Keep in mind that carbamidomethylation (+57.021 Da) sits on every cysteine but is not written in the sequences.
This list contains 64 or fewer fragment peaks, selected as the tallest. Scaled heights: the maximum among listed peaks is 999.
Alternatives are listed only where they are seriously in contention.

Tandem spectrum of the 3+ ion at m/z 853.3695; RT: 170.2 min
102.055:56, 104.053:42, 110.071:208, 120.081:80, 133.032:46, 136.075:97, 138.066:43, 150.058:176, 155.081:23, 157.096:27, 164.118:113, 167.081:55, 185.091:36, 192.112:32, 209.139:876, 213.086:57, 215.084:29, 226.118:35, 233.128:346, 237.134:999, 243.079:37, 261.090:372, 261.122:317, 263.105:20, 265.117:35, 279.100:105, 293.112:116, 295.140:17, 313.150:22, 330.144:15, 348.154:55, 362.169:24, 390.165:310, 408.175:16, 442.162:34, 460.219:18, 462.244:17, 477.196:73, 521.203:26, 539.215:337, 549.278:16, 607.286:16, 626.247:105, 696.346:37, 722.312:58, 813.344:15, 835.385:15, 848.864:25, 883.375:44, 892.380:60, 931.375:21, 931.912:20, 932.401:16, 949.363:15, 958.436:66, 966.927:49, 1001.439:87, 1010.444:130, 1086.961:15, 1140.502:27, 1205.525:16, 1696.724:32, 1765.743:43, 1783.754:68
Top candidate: HVPGASFFDIEECRDTASPYEM 90%
Mods: only the fixed ones; Explained intensity: 86%; Organism: Homo sapiens; Precursor neutral mass: 2557.087 Da
Peaks accounted for:
m/z 102.055: imm. E
m/z 104.053: imm. M
m/z 110.071: imm. H
m/z 120.081: imm. F
m/z 136.075: imm. Y
m/z 150.058: y1
m/z 155.081: PG internal
m/z 157.096: SP-CO internal
m/z 167.081: SP-H2O internal
m/z 185.091: SP internal
m/z 209.139: a2
m/z 226.118: PGA internal
m/z 233.128: PY-CO internal
m/z 237.134: b2
m/z 261.090: y2-H2O
m/z 261.122: PY internal
m/z 265.117: YE-CO internal
m/z 279.100: y2
m/z 293.112: YE internal
m/z 313.150: PGAS internal
m/z 330.144: SPY-H2O internal
m/z 348.154: SPY internal
m/z 390.165: PYE internal
m/z 442.162: y3
m/z 460.219: PGASF internal
m/z 462.244: b5
m/z 477.196: SPYE internal
m/z 521.203: y4-H2O
m/z 539.215: y4
m/z 549.278: b6
m/z 607.286: PGASFF internal
m/z 626.247: y5
m/z 696.346: b7
m/z 958.436: b9
m/z 966.927: b17 2+
m/z 1001.439: b18-H2O 2+
m/z 1010.444: b18 2+
m/z 1140.502: b20 2+

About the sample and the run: The material is from Homo sapiens. Sample details: material: colorectal tissue, microdissected cells (FFPE); clinical group: adenoma. Method used for fragmentation: HCD.